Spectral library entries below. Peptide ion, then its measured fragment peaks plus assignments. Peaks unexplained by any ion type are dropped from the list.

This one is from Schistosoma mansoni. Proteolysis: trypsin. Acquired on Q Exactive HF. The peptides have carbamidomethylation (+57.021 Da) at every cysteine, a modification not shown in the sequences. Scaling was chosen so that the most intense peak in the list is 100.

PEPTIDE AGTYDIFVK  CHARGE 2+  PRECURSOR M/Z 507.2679
72.080 20 imm(V)
74.060 54 imm(T)
84.081 29 imm(K-NH3)
86.097 65 imm(L/I)
101.071 19 a2
120.081 26 imm(F)
129.066 22 b2
129.102 32 y1-H2O
130.086 36 y1-NH3
131.081 4 internal GT-CO
136.076 45 imm(Y)
141.066 3 internal GT-H2O
147.112 56 y1
159.076 9 internal GT
201.123 6 internal DI-CO
212.102 6 b3-H2O
228.170 3 y2-H2O
229.117 9 internal DI
233.163 2 internal IF-CO
237.123 34 internal TY-CO
246.181 33 y2
247.107 4 internal TY-H2O
247.144 2 internal FV
261.159 11 internal IF
265.118 4 internal TY
279.097 9 internal YD
362.134 8 internal TYD-H2O
376.186 29 internal DIF
380.145 10 internal TYD
392.181 14 internal YDI
393.248 44 y3
437.168 3 internal GTYD
475.254 4 internal DIFV
490.194 7 b5-H2O
539.251 8 internal YDIF
603.280 7 b6-H2O
621.359 100 y5
750.339 5 b7-H2O
784.422 82 y6
885.471 17 y7
924.483 31 y8-H2O
942.489 17 y8
Probability correct: 0.99